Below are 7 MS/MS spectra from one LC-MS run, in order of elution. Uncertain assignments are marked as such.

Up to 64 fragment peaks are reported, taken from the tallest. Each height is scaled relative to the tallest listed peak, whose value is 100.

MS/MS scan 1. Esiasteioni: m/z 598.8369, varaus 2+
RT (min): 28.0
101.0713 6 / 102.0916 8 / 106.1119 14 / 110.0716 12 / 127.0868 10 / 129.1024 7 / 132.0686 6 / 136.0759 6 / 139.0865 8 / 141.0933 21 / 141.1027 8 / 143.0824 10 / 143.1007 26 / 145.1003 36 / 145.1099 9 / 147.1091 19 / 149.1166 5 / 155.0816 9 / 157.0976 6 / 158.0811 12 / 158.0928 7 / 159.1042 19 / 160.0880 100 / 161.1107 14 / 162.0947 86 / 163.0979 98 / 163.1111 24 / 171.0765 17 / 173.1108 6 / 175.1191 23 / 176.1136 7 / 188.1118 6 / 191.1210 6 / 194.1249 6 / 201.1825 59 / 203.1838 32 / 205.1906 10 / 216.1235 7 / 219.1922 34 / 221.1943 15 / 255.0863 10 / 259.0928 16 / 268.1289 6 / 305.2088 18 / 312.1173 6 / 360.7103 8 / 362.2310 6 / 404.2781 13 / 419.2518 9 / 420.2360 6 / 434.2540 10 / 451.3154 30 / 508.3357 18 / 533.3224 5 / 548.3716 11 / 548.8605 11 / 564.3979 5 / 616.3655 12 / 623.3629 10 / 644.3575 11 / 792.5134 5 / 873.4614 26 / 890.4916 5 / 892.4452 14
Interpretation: (itraq8)-NQNTFLR
Assignment confidence: 80%
Lower-ranked matches: another sequence or form (20%)
Peak assignments: {"imm Q": 101.0713, "y1-NH3": 158.0928, "y1": 175.1191, "b1": 419.2518, "b5-NH3": 892.4452}

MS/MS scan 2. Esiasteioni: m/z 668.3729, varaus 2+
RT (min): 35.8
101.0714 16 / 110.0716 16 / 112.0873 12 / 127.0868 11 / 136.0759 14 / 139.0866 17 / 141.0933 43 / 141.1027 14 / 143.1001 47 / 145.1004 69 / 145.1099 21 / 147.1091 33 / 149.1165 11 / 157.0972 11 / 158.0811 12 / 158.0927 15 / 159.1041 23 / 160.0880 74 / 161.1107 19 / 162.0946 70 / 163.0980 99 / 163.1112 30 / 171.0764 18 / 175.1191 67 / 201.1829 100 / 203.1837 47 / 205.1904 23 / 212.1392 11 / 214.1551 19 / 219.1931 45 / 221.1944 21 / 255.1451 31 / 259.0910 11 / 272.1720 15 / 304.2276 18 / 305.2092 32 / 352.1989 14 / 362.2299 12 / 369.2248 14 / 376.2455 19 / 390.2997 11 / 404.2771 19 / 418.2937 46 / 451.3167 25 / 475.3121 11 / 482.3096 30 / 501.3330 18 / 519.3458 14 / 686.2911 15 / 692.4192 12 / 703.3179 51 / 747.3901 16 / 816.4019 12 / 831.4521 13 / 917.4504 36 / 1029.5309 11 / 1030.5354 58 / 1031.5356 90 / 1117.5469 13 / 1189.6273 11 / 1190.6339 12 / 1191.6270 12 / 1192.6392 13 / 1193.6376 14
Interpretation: (itraq8)-LTIPSSC(cam)PR isolated at M+1
Assignment confidence: 80%
Lower-ranked matches: another sequence or form (20%)
Peak assignments: {"imm R-NH3": 112.0873, "y1-NH3": 158.0927, "y1": 175.1191, "y2-NH3": 255.1451, "y2": 272.1720, "a1": 390.2997, "b1": 418.2937, "b2-H2O": 501.3330, "b2": 519.3458, "y6-NH3": 686.2911, "y6": 703.3179, "y7": 816.4019, "y8": 917.4504}

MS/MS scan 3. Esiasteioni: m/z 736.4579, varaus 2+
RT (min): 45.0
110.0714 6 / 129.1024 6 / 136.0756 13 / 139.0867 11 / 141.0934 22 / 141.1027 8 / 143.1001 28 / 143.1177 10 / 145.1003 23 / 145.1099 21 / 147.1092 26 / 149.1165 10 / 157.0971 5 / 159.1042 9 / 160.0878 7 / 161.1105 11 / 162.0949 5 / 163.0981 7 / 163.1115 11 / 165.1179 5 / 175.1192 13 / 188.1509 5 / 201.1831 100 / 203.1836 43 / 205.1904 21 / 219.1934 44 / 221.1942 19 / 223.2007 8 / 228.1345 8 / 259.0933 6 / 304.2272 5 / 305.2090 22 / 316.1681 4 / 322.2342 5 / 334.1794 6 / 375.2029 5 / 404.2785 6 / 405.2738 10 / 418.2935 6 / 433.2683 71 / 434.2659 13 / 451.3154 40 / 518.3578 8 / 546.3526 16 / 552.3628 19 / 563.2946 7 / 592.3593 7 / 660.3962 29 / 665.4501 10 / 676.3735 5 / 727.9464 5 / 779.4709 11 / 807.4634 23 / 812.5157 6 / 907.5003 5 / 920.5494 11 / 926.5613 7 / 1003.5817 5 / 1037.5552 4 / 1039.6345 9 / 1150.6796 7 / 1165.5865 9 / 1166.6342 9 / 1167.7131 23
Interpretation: (itraq8)-QLNFLTK(itraq8)
Assignment confidence: 99%
Lower-ranked matches: none found
PTMs: an iTRAQ 8-plex tag on the N-terminus and an iTRAQ 8-plex tag on K7; Cleavages seen: 6 of 6; Species: Homo sapiens
Peak assignments: {"intact tag": 305.2090, "LNF internal": 375.2029, "a1": 405.2738, "b1": 433.2683, "y1": 451.3154, "a2": 518.3578, "b2": 546.3526, "y2": 552.3628, "b3": 660.3962, "y3": 665.4501, "precursor-NH3++": 727.9464, "a4": 779.4709, "b4": 807.4634, "y4": 812.5157, "b5": 920.5494, "y5": 926.5613, "b6-H2O": 1003.5817, "y6": 1039.6345}

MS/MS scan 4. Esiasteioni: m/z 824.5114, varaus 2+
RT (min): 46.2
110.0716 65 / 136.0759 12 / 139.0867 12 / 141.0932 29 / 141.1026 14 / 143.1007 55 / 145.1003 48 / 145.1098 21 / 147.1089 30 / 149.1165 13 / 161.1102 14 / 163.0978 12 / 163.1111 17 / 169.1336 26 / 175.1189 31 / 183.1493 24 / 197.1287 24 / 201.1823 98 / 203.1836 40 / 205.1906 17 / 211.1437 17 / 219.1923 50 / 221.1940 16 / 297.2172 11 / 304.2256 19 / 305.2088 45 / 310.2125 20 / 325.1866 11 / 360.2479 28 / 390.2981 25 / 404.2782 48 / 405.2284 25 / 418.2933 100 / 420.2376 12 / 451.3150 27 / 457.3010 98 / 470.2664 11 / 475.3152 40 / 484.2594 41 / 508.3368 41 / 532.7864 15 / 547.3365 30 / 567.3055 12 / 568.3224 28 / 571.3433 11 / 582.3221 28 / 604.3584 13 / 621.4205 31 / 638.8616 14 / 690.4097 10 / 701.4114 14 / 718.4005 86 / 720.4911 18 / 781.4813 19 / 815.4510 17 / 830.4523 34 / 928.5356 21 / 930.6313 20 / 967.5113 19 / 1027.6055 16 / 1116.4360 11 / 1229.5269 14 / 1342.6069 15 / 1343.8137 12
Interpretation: (itraq8)-LEGNPIVLGK(itraq8)
Assignment confidence: 99%
Lower-ranked matches: none found
PTMs: an iTRAQ 8-plex tag on the N-terminus and an iTRAQ 8-plex tag on K10; Cleavages seen: 9 of 9; Species: Homo sapiens
Peak assignments: {"intact tag": 305.2088, "PIV internal": 310.2125, "NPI internal": 325.1866, "a1": 390.2981, "b1": 418.2933, "y1": 451.3150, "y6-NH3++": 457.3010, "y2": 508.3368, "b2": 547.3365, "b3": 604.3584, "y3": 621.4205, "a4": 690.4097, "b4": 718.4005, "y4": 720.4911, "b5": 815.4510, "b6": 928.5356, "y6": 930.6313, "b7": 1027.6055}

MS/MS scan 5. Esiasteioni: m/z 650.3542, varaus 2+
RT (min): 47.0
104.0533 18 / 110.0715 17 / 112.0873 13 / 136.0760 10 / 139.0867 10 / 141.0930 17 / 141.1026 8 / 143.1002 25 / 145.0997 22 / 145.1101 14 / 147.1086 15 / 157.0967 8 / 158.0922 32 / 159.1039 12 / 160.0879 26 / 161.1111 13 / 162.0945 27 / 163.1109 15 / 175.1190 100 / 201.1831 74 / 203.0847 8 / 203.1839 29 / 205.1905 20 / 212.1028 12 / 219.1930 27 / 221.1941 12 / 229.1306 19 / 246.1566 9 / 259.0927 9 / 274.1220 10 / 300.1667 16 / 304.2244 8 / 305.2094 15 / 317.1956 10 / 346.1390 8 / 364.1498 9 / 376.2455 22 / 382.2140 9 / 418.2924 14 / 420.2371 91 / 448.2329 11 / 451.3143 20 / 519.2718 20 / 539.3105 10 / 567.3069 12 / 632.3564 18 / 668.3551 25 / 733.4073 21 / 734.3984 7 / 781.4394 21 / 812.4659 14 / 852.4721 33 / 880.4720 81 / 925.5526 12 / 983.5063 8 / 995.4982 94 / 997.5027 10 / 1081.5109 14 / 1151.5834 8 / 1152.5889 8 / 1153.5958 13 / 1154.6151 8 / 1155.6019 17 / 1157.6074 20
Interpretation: (itraq8)-DFTLAMAAR
Assignment confidence: 99%
Lower-ranked matches: none found
PTMs: an iTRAQ 8-plex tag on the N-terminus; Cleavages seen: 8 of 8; Species: Homo sapiens
Peak assignments: {"imm M": 104.0533, "imm R-NH3": 112.0873, "y1-NH3": 158.0922, "y1": 175.1190, "AM internal": 203.0847, "y2-NH3": 229.1306, "y2": 246.1566, "AMA internal": 274.1220, "y3-NH3": 300.1667, "y3": 317.1956, "b1": 420.2371, "y4": 448.2329, "y5": 519.2718, "a2": 539.3105, "b2": 567.3069, "y6": 632.3564, "b3": 668.3551, "y7": 733.4073, "b4": 781.4394, "b5": 852.4721, "y8": 880.4720, "b6": 983.5063}

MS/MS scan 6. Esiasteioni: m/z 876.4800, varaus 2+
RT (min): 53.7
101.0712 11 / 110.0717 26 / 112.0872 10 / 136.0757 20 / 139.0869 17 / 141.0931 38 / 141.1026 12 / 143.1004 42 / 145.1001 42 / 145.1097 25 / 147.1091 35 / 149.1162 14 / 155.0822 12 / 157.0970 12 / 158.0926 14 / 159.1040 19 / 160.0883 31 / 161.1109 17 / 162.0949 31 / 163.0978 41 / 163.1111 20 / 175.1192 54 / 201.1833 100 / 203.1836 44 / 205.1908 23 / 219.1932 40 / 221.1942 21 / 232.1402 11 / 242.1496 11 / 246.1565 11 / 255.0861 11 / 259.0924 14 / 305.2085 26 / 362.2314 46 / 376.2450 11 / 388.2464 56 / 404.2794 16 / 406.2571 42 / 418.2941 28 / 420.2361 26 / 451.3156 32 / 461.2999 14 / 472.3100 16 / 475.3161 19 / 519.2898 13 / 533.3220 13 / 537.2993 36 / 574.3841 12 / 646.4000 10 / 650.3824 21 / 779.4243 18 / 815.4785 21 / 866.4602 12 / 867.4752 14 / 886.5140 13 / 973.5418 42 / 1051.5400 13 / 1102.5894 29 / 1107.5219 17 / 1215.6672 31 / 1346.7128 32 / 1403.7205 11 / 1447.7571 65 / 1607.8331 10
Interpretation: (itraq8)-TMLESAGGLIQTAR
Assignment confidence: 99%
Lower-ranked matches: none found
PTMs: an iTRAQ 8-plex tag on the N-terminus; Cleavages seen: 9 of 13; Species: Homo sapiens
Peak assignments: {"imm Q": 101.0712, "imm R-NH3": 112.0872, "y1-NH3": 158.0926, "y1": 175.1192, "y2": 246.1565, "b1": 406.2571, "b2-H2O": 519.2898, "b2": 537.2993, "b3": 650.3824, "b4": 779.4243, "y8": 815.4785, "b5": 866.4602, "precursor-H2O++": 867.4752, "y9": 886.5140, "y10": 973.5418, "b8": 1051.5400, "y11": 1102.5894, "y12": 1215.6672, "y13": 1346.7128}

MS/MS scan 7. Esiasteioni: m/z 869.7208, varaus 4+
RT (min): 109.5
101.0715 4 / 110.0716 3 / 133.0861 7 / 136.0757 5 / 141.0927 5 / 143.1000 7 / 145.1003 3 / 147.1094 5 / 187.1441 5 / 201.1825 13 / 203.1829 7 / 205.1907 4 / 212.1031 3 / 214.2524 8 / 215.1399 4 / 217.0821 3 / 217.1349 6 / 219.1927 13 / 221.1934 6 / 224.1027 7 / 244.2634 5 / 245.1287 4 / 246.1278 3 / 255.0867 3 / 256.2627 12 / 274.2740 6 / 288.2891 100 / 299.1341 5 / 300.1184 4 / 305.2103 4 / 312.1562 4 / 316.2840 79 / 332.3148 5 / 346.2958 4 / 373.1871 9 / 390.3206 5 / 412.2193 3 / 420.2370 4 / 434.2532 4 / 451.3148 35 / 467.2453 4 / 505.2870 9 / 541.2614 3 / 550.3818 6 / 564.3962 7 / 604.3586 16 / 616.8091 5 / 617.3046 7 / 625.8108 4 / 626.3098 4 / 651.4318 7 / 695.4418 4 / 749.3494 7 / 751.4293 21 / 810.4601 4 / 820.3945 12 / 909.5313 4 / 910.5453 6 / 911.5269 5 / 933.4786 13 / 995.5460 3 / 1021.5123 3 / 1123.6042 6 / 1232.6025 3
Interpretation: (itraq8)-EAVFPFQPGSVAEVC(cam)ITFDQANLTVK(itraq8)
Assignment confidence: 90%
Lower-ranked matches: none found
PTMs: an iTRAQ 8-plex tag on the N-terminus, carbamidomethylation on C15 and an iTRAQ 8-plex tag on K26; Cleavages seen: 9 of 25; Species: Homo sapiens
Peak assignments: {"imm Q": 101.0715, "intact tag": 305.2103, "b1": 434.2532, "y1": 451.3148, "b2": 505.2870, "y2": 550.3818, "b3": 604.3586, "y3": 651.4318, "b4": 751.4293, "b6": 995.5460, "b7": 1123.6042}

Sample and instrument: Organism(s): Homo sapiens. The sample: material: uterosacral ligament connective tissue. The enzyme used for digestion was trypsin. Instrument = Q Exactive.